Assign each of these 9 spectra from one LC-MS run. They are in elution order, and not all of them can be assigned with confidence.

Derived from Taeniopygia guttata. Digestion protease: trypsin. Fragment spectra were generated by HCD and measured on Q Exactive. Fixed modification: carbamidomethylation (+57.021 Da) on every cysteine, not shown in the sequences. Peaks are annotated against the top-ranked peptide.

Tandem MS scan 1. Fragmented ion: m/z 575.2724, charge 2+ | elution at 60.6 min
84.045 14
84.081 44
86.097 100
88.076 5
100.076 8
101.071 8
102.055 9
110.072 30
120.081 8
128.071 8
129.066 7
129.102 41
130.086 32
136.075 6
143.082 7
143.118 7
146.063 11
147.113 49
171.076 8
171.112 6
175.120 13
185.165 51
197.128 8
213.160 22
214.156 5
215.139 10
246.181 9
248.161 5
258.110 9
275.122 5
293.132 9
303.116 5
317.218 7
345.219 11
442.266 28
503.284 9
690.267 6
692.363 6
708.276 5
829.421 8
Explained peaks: 84.081 is K-NH3 immonium; 110.072 is H immonium; 120.081 is F immonium; 129.102 is y1-H2O; 130.086 is y1-NH3; 136.075 is Y immonium; 146.063 is a1; 147.113 is y1; 248.161 is y2; 293.132 is a2; 303.116 is b2-H2O; 442.266 is y4; 690.267 is b5-H2O; 692.363 is y6; 708.276 is b5; 829.421 is y7
Peptide: [Acetyl]-MFHSYPPTK
Confidence: 0.65
Competing matches: other, 0.35

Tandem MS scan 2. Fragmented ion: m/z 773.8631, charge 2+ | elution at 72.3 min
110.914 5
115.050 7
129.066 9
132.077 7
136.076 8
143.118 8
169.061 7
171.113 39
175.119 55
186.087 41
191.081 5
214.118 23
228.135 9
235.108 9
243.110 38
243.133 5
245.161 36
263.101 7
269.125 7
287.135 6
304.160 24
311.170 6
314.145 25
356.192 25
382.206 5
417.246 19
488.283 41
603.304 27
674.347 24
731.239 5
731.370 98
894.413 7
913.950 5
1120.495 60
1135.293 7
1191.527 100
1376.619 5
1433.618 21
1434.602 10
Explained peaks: 115.050 is int. GG; 129.066 is int. GA; 136.076 is Y immonium; 143.118 is a2; 169.061 is int. AD[Dehydrated]; 171.113 is b2; 175.119 is y1; 186.087 is int. GQ; 228.135 is b3; 243.110 is int. GGQ; 243.133 is int. LE; 287.135 is y2-NH3; 304.160 is y2; 314.145 is int. GGQA; 356.192 is b4; 417.246 is y3; 488.283 is y4; 603.304 is y5; 674.347 is y6; 731.370 is y7; 1120.495 is y10; 1191.527 is y11; 1376.619 is y13; 1433.618 is y14
Peptide: IGGQAD[Dehydrated]EYGADALER
Confidence: 0.75
Competing matches: IGGQADE[Dehydrated]YGADALER, 0.10
Same sequence; the site is what is uncertain.

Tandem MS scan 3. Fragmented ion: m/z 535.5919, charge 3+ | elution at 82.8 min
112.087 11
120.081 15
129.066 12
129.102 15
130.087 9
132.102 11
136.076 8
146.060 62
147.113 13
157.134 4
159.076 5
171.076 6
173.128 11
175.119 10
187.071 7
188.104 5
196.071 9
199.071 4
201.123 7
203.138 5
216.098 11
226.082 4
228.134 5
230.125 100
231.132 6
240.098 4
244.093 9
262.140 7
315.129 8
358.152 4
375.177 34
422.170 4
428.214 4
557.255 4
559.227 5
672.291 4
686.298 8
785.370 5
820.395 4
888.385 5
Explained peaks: 112.087 is R-NH3 immonium; 175.119 is y1; 228.134 is b3; 375.177 is y2-H2O; 428.214 is b5; 557.255 is b6; 686.298 is b7; 785.370 is b8; 820.395 is y7
Peptide: LGGAEEEVGADALW[Dioxidation]R
Confidence: 0.35
Competing matches: other, 0.65

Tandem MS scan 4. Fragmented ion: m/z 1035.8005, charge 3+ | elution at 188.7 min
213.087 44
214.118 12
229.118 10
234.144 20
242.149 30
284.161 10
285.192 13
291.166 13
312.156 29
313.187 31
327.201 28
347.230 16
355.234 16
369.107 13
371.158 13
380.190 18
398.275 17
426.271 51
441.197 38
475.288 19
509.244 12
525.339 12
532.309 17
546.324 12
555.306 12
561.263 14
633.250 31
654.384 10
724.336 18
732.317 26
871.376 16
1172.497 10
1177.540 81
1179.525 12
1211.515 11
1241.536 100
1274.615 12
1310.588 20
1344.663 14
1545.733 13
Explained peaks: 312.156 is int. DVP; 371.158 is int. PASD; 441.197 is int. PDVE; 509.244 is y4; 561.263 is b6-H2O; 633.250 is int. PASDFD; 724.336 is y6; 871.376 is y7; 1177.540 is y10-CH4SO; 1179.525 is y20++; 1211.515 is b12; 1241.536 is y10; 1310.588 is b13
Peptide: AGSYSLPASDFDVPDVELPSWM[Oxidation]TNGNYR via the M+1 peak
Confidence: 0.90
Competing matches: none close

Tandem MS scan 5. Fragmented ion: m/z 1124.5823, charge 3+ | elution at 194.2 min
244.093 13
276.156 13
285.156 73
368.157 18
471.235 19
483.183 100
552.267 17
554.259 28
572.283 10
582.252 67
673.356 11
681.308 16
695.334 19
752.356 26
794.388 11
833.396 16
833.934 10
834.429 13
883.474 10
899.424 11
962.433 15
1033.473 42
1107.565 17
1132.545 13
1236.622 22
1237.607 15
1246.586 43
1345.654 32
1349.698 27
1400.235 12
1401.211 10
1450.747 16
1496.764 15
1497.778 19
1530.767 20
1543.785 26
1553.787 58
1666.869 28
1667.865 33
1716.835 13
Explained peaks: -
Peptide: no peptide assigned

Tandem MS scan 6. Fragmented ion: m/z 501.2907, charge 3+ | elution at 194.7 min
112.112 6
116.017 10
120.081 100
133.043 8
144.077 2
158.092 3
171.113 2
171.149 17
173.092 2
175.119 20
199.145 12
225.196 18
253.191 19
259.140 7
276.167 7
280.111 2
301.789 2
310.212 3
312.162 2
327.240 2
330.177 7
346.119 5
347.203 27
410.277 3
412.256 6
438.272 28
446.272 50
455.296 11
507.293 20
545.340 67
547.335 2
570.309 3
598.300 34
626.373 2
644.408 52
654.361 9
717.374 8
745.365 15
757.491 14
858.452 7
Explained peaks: 112.112 is a1; 120.081 is F immonium; 133.043 is C(cam) immonium; 158.092 is y1-NH3; 171.113 is int. LG; 171.149 is int. VV-CO; 173.092 is int. AT; 175.119 is y1; 199.145 is int. VV; 225.196 is a2; 253.191 is b2; 259.140 is y2-NH3; 276.167 is y2; 310.212 is b3; 330.177 is y3-NH3; 346.119 is int. GQC; 347.203 is y3; 410.277 is a4; 438.272 is b4; 446.272 is y4; 545.340 is y5; 570.309 is a5; 598.300 is b5; 644.408 is y6; 717.374 is a6; 745.365 is b6; 757.491 is y7; 858.452 is b7
Peptide: [Delta:H(2)C(2)]-LLGQCFLVVVATR
Confidence: 0.90
Competing matches: none close

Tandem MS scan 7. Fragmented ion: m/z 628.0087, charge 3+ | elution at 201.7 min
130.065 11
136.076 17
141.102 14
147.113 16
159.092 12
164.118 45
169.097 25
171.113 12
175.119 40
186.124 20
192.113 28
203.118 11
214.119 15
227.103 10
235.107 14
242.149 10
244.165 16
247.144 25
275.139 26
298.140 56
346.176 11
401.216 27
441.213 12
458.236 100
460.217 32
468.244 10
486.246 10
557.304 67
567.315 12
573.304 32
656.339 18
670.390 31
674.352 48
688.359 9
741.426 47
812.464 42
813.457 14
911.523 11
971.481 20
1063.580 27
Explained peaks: 141.102 is int. PA-CO; 169.097 is int. PA; 171.113 is int. VA; 175.119 is y1; 227.103 is int. PE; 242.149 is int. VAA; 247.144 is a2; 275.139 is b2; 298.140 is int. PAE; 346.176 is b3; 401.216 is y3; 441.213 is y4-NH3; 458.236 is y4; 460.217 is b4; 468.244 is int. PAEVA; 557.304 is y5; 573.304 is b5; 656.339 is b6-H2O; 670.390 is y6; 674.352 is b6; 741.426 is y7; 812.464 is y8; 911.523 is y9; 971.481 is b9
Peptide: [Delta:H(2)C(2)]-TFANITPAEVAALVGPER
Confidence: 0.85
Competing matches: other, 0.15

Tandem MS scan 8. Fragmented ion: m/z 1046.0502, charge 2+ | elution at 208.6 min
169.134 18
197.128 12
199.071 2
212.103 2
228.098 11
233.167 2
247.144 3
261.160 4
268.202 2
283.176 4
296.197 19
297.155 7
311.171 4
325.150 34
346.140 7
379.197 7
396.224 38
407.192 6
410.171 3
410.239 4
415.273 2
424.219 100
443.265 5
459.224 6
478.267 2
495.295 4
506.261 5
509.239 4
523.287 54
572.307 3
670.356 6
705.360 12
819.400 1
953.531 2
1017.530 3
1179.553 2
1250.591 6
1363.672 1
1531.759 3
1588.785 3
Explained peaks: -
Peptide: none found

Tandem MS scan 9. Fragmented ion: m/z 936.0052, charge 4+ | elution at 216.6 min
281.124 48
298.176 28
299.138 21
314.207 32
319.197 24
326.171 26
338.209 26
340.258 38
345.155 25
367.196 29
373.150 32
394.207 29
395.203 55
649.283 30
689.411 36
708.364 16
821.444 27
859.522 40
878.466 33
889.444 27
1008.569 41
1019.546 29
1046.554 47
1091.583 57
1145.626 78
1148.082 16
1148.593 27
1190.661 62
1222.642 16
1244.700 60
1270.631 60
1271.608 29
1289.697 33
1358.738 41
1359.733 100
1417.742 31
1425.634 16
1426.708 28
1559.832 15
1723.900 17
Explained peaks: 298.176 is int. ISP; 708.364 is b7; 821.444 is b8; 878.466 is b9; 889.444 is y7; 1046.554 is b11; 1145.626 is b12; 1148.082 is y20++; 1148.593 is y20++ iso1; 1244.700 is b13; 1359.733 is y11; 1559.832 is y13
Peptide: AVSEALHLGPAVVISPSLSGMYSLPFLLEHSQ[Deamidated]LFK via the M+2 peak
Confidence: 0.85
Competing matches: other, 0.15